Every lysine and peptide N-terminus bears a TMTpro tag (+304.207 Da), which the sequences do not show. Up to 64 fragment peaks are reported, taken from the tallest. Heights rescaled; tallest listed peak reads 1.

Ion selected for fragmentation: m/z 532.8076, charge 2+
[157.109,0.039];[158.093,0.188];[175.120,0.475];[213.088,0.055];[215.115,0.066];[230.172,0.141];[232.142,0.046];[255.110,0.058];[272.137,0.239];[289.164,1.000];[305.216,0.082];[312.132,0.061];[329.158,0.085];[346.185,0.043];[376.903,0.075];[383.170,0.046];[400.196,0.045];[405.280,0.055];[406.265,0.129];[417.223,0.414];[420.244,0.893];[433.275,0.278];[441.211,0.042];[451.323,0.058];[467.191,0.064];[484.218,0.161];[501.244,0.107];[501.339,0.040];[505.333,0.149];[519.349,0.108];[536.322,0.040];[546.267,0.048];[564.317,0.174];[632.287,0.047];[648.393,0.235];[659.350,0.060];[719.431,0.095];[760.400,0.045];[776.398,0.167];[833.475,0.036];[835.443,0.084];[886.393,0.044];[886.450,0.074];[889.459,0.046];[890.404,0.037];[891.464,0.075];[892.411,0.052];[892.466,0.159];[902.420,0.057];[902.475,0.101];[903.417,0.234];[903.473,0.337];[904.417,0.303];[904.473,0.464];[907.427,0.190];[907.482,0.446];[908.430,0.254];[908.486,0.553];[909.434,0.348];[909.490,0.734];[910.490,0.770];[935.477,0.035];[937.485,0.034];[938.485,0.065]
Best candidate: TIEANGR
Match confidence: 99%
Elemental formula: C38[13C]7H78N12[15N]2O15
Theoretical neutral mass: 1063.5947 Da
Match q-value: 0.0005
Species: Mus musculus
Order not shown by the fragments: none
Fragment annotation: 175.120 (y1), 417.223 (y4), 648.393 (b3), 158.093 (y1-NH3), 406.265 (b1), 519.349 (b2), 719.431 (b4), 329.158 (y3-NH3), 305.216 (intact tag), 215.115 (y2-NH3), 659.350 (y6), 546.267 (y5), 232.142 (y2), 400.196 (y4-NH3), 346.185 (y3), 501.339 (b2-H2O), 157.109 (y1-H2O), 833.475 (b5)

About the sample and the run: Biological source: Mus musculus. The sample: run type: fraction series; material: hippocampus; fraction: 27. The digest was prepared with trypsin. Acquisition: HCD on Orbitrap Exploris 480.